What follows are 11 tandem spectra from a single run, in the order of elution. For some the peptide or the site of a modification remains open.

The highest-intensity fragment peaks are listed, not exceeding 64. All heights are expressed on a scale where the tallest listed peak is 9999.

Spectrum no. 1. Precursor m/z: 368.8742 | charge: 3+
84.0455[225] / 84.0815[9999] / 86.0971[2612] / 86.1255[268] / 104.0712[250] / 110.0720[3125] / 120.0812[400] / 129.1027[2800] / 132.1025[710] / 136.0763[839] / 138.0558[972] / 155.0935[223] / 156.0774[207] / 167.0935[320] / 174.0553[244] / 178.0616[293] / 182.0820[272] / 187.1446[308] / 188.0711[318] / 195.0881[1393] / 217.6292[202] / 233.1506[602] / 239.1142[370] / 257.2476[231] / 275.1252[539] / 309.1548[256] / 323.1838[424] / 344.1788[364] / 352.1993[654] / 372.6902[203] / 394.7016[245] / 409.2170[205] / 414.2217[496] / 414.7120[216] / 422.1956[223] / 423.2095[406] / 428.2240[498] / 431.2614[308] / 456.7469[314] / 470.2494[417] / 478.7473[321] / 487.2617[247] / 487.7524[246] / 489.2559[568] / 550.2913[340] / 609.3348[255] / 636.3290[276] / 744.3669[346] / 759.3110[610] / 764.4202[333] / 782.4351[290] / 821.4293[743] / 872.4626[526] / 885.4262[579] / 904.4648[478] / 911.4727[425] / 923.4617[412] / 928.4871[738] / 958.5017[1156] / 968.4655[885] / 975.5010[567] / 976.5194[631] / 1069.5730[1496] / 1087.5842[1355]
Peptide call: unidentified

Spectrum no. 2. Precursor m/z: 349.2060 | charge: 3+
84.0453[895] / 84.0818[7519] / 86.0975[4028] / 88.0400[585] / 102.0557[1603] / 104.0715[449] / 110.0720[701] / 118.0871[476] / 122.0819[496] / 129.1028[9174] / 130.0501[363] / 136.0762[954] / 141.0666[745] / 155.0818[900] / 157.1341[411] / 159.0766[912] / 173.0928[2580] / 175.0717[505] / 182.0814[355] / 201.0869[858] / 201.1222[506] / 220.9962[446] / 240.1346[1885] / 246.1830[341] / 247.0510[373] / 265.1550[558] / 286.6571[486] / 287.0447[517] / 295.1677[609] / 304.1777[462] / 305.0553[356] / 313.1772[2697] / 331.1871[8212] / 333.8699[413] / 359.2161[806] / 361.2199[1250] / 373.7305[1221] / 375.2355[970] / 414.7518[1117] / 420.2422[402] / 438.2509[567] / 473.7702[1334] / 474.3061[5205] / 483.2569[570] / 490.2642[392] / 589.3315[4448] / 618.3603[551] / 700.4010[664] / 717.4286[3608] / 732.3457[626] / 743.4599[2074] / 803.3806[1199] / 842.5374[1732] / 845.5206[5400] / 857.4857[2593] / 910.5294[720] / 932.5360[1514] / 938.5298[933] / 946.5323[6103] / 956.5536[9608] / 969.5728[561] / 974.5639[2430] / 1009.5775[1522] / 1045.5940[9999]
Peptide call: AEKKDLRSV (confidence 99%)
Calculated mass: 1044.5928 Da
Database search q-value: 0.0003
Protein match: A-kinase anchor protein 3 (AKAP3, O75969)
Order taken from the database: R7-S8
Explained peaks: 118.0871 y1; 361.2199 y3; 474.3061 y4; 589.3315 y5; 295.1677 y5^2+; 717.4286 y6; 359.2161 y6^2+; 845.5206 y7; 974.5639 y8; 201.0869 b2; 286.6571 b5^2+; 700.4010 y6-NH3; 414.7518 y7-NH3^2+; 956.5536 y8-H2O; 173.0928 a2; 84.0453 immonium E-H2O; 84.0818 immonium K-NH3; 86.0975 immonium L/I; 88.0400 immonium D; 102.0557 immonium E

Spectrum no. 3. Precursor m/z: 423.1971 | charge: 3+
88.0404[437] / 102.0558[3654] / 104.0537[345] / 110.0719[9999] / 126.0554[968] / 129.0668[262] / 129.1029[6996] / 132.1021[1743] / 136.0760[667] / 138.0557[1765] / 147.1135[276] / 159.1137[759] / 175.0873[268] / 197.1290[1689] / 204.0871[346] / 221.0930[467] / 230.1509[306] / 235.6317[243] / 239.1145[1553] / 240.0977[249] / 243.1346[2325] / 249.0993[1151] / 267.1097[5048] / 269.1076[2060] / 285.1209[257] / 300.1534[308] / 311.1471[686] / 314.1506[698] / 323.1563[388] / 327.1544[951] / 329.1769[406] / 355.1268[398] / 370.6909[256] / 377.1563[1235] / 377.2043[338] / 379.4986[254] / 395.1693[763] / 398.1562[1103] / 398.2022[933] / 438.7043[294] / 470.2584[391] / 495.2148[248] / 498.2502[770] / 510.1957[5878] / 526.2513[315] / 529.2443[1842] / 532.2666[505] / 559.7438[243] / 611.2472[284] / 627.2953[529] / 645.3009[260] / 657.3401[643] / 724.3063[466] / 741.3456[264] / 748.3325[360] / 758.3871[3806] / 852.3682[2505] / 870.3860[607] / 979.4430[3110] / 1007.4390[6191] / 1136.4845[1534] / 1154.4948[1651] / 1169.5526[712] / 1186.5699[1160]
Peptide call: HEQDTKMHEI (confidence 99%)
Calculated mass: 1266.5663 Da
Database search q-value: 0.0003
Protein match: Bridge-like lipid transfer protein family member 3B (BLTP3B, A0JNW5)
Order taken from the database: H1-E2
Explained peaks: 132.1021 y1; 398.2022 y3; 529.2443 y4; 657.3401 y5; 329.1769 y5^2+; 758.3871 y6; 267.1097 b2; 395.1693 b3; 510.1957 b4; 611.2472 b5; 870.3860 b7; 1007.4390 b8; 1136.4845 b9; 243.1346 y2-H2O; 370.6909 y6-H2O^2+; 249.0993 b2-H2O; 377.1563 b3-H2O; 852.3682 b7-H2O; 495.2148 b8-H2O^2+; 559.7438 b9-H2O^2+; 239.1145 a2; 979.4430 a8; 230.1509 int. TK; 269.1076 int. MH; 498.2502 int. TKMH; 88.0404 immonium D; 102.0558 immonium E; 104.0537 immonium M; 110.0719 immonium H

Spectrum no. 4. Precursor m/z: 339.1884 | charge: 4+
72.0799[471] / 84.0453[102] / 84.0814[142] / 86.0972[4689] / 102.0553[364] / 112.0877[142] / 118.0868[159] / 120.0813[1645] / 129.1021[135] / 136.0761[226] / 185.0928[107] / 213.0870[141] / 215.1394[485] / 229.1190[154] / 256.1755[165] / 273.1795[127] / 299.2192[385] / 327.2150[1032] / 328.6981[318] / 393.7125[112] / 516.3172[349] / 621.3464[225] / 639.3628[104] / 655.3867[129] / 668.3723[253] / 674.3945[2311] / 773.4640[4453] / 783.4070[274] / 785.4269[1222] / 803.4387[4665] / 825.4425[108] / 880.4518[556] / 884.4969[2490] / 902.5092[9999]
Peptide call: RVAFPDTRKTY (confidence 90%)
Calculated mass: 1352.7201 Da
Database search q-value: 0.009
Protein match: Alpha/beta hydrolase domain-containing protein 17C (ABHD17C, Q6PCB6)
Order taken from the database: R1-V2, T7-Y11
Explained peaks: 668.3723 y5; 783.4070 y6; 880.4518 y7; 256.1755 b2; 327.2150 b3; 299.2192 a3; 72.0799 immonium V; 84.0814 immonium K-NH3; 112.0877 immonium R-NH3; 120.0813 immonium F; 136.0761 immonium Y

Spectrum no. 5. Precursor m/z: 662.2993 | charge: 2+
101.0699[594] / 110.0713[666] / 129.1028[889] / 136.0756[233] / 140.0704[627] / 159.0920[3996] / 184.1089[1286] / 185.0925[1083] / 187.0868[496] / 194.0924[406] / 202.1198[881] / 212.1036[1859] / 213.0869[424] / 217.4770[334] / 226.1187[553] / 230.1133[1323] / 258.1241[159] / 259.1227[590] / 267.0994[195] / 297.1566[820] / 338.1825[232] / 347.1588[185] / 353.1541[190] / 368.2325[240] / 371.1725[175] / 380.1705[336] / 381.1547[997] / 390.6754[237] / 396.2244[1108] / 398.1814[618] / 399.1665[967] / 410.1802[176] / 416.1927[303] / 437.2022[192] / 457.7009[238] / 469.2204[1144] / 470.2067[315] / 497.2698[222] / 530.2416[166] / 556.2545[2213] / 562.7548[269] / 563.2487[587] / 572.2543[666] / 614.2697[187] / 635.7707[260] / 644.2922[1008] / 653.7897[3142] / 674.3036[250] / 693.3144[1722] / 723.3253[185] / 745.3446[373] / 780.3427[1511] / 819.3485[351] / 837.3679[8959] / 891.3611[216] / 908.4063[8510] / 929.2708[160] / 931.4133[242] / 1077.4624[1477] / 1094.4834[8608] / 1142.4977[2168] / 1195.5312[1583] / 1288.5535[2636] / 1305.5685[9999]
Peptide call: QTWAGSHSMRY (confidence 99%)
Calculated mass: 1322.5826 Da
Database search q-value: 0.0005
Protein match: HLA class I histocompatibility antigen, A alpha chain (HLA-A, P04439)
Order taken from the database: R10-Y11
Explained peaks: 338.1825 y2; 469.2204 y3; 556.2545 y4; 693.3144 y5; 347.1588 y5^2+; 780.3427 y6; 390.6754 y6^2+; 837.3679 y7; 908.4063 y8; 1094.4834 y9; 1195.5312 y10; 230.1133 b2; 416.1927 b3; 819.3485 y7-H2O; 410.1802 y7-H2O^2+; 1077.4624 y9-NH3; 212.1036 b2-H2O; 213.0869 b2-NH3; 398.1814 b3-H2O; 399.1665 b3-NH3; 470.2067 b4-NH3; 562.7548 b10-H2O^2+; 563.2487 b10-NH3^2+; 101.0699 a1; 202.1198 a2; 653.7897 precursor-NH3^2+; 258.1241 int. WA; 353.1541 int. AGSH; 110.0713 immonium H; 136.0756 immonium Y; 159.0920 immonium W

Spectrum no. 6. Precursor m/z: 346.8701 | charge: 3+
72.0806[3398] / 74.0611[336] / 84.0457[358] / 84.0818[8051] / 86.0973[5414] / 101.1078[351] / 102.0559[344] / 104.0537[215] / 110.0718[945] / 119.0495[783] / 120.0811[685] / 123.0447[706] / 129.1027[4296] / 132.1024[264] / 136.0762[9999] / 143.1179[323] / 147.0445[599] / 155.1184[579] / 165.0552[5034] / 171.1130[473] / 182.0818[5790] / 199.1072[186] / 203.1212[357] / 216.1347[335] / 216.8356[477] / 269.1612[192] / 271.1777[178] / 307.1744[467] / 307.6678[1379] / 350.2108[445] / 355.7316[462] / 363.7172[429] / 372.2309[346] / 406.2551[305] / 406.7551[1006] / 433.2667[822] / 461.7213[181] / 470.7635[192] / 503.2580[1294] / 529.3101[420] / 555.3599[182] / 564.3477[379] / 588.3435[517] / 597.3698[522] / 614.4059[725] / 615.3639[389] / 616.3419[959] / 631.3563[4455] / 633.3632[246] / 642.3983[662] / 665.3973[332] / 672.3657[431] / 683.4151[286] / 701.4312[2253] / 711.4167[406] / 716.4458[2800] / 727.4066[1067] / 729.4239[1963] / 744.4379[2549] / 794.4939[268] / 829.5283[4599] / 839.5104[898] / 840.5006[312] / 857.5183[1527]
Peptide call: KSSATRLLY (confidence 99%)
Calculated mass: 1037.5869 Da
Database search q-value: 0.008
Protein match: Putative ATP-dependent RNA helicase DHX57 (DHX57, Q6P158)
Order taken from the database: K1-S2, S3-A4
Explained peaks: 182.0818 y1; 564.3477 y4; 665.3973 y5; 216.1347 b2; 631.3563 b6; 744.4379 b7; 857.5183 b8; 199.1072 b2-NH3; 307.1744 b6-H2O^2+; 307.6678 b6-NH3^2+; 727.4066 b7-NH3; 363.7172 b7-H2O^2+; 839.5104 b8-H2O; 840.5006 b8-NH3; 101.1078 a1; 716.4458 a7; 829.5283 a8; 74.0611 immonium T; 84.0818 immonium K-NH3; 86.0973 immonium L/I; 136.0762 immonium Y

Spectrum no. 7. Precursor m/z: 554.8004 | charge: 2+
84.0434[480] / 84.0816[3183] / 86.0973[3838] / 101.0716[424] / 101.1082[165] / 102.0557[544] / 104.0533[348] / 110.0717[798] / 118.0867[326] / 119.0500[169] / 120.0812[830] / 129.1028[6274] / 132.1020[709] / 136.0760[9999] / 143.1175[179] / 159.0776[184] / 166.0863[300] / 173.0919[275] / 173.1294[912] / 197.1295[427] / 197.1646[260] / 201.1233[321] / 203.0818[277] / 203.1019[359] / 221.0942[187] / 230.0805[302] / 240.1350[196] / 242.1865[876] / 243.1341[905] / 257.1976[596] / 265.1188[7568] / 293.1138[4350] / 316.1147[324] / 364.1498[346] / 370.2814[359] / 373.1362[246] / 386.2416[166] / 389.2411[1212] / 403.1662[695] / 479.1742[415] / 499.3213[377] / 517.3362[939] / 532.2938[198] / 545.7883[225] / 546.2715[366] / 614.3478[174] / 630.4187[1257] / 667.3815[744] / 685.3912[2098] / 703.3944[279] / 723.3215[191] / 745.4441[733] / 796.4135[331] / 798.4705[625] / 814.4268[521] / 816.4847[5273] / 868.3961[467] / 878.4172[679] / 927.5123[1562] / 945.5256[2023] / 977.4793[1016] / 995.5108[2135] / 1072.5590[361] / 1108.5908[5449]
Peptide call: YEADLKKEI (confidence 99%)
Calculated mass: 1107.5812 Da
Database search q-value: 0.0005
Protein match: CCR4-NOT transcription complex subunit 3 (CNOT3, O75175)
Order taken from the database: K7-E8
Explained peaks: 132.1020 y1; 389.2411 y3; 517.3362 y4; 630.4187 y5; 745.4441 y6; 816.4847 y7; 945.5256 y8; 293.1138 b2; 364.1498 b3; 479.1742 b4; 243.1341 y2-H2O; 499.3213 y4-H2O; 798.4705 y7-H2O; 927.5123 y8-H2O; 265.1188 a2; 545.7883 precursor-H2O^2+; 1108.5908 precursor; 242.1865 int. LK; 257.1976 int. KK; 316.1147 int. EAD; 370.2814 int. LKK; 386.2416 int. KKE; 84.0434 immonium E-H2O; 84.0816 immonium K-NH3; 86.0973 immonium L/I; 101.1082 immonium K; 102.0557 immonium E; 136.0760 immonium Y

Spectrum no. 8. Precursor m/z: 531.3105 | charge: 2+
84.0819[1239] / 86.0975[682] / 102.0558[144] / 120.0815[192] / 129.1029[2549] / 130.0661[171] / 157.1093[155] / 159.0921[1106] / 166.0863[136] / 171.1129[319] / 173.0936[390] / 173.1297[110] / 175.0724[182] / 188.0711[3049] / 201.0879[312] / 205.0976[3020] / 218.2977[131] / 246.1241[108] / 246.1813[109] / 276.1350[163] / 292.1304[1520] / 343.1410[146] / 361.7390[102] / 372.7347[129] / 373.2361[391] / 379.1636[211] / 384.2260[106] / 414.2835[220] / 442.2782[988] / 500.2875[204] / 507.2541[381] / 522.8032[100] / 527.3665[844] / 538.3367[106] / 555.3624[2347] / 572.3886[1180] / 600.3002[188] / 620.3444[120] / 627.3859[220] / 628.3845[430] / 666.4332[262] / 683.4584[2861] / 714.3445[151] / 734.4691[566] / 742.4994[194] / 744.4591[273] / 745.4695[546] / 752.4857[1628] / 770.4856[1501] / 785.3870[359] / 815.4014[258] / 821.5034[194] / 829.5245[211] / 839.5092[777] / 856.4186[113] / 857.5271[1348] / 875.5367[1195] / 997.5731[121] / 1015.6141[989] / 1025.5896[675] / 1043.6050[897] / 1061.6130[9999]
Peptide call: RTAIIKSSW (confidence 99%)
Calculated mass: 1060.6029 Da
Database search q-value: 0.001
Protein match: Obscurin (OBSCN, Q5VST9)
Order taken from the database: R1-I4
Explained peaks: 205.0976 y1; 292.1304 y2; 379.1636 y3; 507.2541 y4; 620.3444 y5; 442.2782 b4; 555.3624 b5; 683.4584 b6; 770.4856 b7; 857.5271 b8; 538.3367 b5-NH3; 666.4332 b6-NH3; 752.4857 b7-H2O; 839.5092 b8-H2O; 414.2835 a4; 527.3665 a5; 742.4994 a7; 829.5245 a8; 522.8032 precursor-NH3^2+; 1061.6130 precursor; 84.0819 immonium K-NH3; 86.0975 immonium L/I; 159.0921 immonium W

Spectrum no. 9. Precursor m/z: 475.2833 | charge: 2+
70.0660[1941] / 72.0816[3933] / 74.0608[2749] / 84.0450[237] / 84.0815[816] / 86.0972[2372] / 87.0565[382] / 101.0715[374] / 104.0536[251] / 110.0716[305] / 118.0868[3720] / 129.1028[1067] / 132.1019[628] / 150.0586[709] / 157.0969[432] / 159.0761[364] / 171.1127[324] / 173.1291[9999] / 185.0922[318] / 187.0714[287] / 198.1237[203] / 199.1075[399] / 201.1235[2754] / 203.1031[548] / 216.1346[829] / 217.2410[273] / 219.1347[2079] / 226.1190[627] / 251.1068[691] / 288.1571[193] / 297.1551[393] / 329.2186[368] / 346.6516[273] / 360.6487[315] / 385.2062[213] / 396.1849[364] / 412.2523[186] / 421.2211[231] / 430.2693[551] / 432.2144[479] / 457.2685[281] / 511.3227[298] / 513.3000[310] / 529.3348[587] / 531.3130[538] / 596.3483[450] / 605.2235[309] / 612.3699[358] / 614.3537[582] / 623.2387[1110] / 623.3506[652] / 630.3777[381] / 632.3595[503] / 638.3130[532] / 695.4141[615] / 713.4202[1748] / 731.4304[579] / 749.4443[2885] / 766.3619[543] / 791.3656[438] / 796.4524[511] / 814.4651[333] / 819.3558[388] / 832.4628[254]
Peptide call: SLSKITTTV (confidence 99%)
Calculated mass: 948.5492 Da
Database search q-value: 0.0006
Protein match: ADP-ribosylation factor-related protein 1 (ARFRP1, Q13795)
Order taken from the database: S1-L2, K4-I5
Explained peaks: 118.0868 y1; 219.1347 y2; 421.2211 y4; 749.4443 y7; 201.1235 b2; 288.1571 b3; 529.3348 b5; 630.3777 b6; 731.4304 b7; 832.4628 b8; 511.3227 b5-H2O; 612.3699 b6-H2O; 713.4202 b7-H2O; 814.4651 b8-H2O; 173.1291 a2; 185.0922 int. TT-H2O; 198.1237 int. SK-H2O; 203.1031 int. TT; 216.1346 int. SK; 329.2186 int. LSK; 430.2693 int. SKIT; 72.0816 immonium V; 74.0608 immonium T; 84.0815 immonium K-NH3; 86.0972 immonium L/I

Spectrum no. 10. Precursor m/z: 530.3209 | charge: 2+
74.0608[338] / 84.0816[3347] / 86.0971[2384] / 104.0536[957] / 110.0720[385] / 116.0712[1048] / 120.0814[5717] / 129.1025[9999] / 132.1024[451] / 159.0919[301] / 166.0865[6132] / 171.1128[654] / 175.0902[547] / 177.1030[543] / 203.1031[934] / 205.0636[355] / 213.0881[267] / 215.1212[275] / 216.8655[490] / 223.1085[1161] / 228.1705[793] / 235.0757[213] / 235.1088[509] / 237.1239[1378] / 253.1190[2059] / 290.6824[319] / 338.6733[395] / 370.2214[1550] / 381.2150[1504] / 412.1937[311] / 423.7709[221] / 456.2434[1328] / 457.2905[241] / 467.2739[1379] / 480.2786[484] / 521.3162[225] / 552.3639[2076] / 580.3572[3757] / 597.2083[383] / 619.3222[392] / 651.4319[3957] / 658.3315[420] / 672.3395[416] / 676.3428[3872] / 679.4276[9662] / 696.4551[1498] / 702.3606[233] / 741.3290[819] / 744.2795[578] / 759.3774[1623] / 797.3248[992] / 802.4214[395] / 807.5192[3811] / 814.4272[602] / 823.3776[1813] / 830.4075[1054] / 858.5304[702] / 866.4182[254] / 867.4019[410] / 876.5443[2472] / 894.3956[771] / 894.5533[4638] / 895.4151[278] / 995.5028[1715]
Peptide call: RVNPLVKSF (confidence 99%)
Calculated mass: 1058.6237 Da
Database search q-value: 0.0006
Protein match: FERM domain-containing protein 3 (FRMD3, A2A2Y4)
Order taken from the database: R1-N3
Explained peaks: 166.0865 y1; 253.1190 y2; 381.2150 y3; 480.2786 y4; 370.2214 b3; 467.2739 b4; 580.3572 b5; 290.6824 b5^2+; 679.4276 b6; 807.5192 b7; 894.5533 b8; 235.1088 y2-H2O; 876.5443 b8-H2O; 552.3639 a5; 651.4319 a6; 521.3162 precursor-H2O^2+; 228.1705 int. VK; 84.0816 immonium K-NH3; 86.0971 immonium L/I; 120.0814 immonium F

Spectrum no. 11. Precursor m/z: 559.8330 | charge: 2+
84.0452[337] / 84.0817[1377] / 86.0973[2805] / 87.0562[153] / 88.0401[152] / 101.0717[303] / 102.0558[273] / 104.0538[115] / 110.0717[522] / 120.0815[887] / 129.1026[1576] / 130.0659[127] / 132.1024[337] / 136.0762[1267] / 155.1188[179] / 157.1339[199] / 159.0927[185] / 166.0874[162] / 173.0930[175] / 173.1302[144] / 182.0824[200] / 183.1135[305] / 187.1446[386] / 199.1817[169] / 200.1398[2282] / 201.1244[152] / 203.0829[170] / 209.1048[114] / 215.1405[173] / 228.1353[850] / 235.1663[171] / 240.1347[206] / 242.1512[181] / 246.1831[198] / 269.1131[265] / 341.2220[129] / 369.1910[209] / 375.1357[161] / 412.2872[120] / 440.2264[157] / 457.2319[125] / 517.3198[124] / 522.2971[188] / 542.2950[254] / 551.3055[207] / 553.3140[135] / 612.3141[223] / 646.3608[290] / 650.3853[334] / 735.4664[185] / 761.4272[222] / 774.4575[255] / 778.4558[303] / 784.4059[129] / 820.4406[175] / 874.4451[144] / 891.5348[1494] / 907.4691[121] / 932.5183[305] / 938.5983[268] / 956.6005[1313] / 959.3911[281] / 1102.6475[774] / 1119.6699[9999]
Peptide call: NIIQKFEKV (confidence 99%)
Calculated mass: 1117.6495 Da
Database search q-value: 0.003
Protein match: Beta-galactosidase (GLB1, P16278)
Order taken from the database: N1-I2, F6-E7, K8-V9
Explained peaks: 246.1831 y2; 522.2971 y4; 650.3853 y5; 778.4558 y6; 891.5348 y7; 228.1353 b2; 341.2220 b3; 761.4272 y6-NH3; 87.0562 a1; 200.1398 a2; 517.3198 int. IQKF; 84.0452 immonium E-H2O; 84.0817 immonium K-NH3; 86.0973 immonium L/I; 101.0717 immonium Q; 102.0558 immonium E; 120.0815 immonium F

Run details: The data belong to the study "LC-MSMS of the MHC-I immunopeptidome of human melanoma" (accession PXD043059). Sample: Homo sapiens. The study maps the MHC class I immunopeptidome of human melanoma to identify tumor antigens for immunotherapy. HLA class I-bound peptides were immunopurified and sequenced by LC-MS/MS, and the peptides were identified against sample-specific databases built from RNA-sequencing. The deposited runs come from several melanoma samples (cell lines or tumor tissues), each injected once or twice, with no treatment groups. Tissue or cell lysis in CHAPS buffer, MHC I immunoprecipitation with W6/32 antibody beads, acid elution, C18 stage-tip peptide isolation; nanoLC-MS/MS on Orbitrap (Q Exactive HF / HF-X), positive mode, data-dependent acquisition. The sample: extract: MHC class I immunoprecipitated peptides. Peptides analyzed as is, no protease digest.